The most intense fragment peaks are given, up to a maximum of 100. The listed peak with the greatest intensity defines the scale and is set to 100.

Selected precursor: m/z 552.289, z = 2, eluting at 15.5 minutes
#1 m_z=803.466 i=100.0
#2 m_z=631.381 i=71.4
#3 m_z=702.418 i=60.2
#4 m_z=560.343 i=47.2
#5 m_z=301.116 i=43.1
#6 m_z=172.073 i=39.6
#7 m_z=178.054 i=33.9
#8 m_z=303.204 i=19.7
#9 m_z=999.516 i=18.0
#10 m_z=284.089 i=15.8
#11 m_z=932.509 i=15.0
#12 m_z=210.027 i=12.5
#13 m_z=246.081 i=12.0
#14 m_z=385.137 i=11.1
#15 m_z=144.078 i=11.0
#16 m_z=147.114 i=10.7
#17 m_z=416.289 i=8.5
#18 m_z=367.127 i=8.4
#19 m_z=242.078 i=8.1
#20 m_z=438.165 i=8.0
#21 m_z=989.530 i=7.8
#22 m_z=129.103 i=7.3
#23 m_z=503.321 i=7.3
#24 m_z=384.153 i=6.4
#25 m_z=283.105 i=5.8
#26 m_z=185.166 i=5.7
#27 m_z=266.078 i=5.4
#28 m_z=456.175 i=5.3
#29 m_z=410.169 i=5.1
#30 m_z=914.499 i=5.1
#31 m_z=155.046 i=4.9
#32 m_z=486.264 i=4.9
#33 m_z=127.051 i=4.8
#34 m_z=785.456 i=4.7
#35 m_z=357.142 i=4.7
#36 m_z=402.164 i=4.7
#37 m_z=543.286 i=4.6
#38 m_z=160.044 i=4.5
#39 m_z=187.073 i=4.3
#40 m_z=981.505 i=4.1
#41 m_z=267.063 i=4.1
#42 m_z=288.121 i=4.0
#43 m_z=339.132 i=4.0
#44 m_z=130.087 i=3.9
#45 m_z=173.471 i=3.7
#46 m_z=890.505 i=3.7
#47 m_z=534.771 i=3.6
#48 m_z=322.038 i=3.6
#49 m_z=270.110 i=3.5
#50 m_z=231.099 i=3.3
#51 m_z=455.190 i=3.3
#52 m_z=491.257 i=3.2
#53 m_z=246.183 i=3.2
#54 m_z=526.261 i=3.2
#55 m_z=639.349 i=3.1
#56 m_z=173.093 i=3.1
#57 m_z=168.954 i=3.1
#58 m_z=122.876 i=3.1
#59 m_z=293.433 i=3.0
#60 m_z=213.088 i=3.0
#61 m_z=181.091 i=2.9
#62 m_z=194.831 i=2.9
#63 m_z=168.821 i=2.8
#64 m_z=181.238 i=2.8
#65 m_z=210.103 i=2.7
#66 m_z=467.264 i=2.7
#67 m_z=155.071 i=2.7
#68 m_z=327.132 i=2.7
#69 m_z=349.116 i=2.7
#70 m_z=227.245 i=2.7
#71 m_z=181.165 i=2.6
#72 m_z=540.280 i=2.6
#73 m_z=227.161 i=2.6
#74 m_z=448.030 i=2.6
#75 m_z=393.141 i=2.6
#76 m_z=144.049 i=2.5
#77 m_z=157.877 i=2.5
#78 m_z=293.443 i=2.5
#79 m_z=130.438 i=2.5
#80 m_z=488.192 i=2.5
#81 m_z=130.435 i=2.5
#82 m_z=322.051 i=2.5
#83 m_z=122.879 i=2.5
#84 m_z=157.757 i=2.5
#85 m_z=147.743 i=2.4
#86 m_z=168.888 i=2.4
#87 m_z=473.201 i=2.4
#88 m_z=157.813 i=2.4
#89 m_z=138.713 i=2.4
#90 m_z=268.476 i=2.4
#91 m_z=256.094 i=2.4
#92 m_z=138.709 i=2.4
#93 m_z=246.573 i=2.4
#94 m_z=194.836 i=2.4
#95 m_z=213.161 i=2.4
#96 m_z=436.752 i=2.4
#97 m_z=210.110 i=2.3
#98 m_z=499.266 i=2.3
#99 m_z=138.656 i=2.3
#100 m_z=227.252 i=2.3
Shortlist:
* NGETAAGSIGVK (0.99)
Mods: none; Calculated mass: 1102.5619 Da; Bond coverage: 11 of 11; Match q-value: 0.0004; Observed mass: 1102.563 Da
Identified fragments:
ion	m/z
y_1-H2O	129.103
y_1-NH3	130.087
a_2	144.078
y_1	147.114
b_2-NH3	155.046
b_2	172.073
int(TA)	173.093
int(GE)	187.073
int(ET-H2O)	213.088
int(ET)	231.099
y_2	246.183
int(GET-H2O)	270.110
b_3-H2O	283.105
b_3-NH3	284.089
int(GET)	288.121
b_3	301.116
y_3	303.204
b_4-H2O	384.153
b_4-NH3	385.137
b_4	402.164
y_4	416.289
b_5-H2O	455.190
b_5-NH3	456.175
b_5	473.201
y_11-H2O(2+)	486.264
y_5	503.321
precursor-H2O(2+)	543.286
y_6	560.343
y_7	631.381
y_8	702.418
y_9-H2O	785.456
y_9	803.466
y_10-H2O	914.499
y_10	932.509
y_11	989.530

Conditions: organism=Candidatus Kuenenia stuttgartensis. Sample details: run type: fraction series; strain: CSTR1; material: cell extract; extract: size exclusion fraction F4 (0.5 mL); fraction: F4. Digestion: trypsin. Spectra were recorded on Orbitrap Fusion using HCD fragmentation.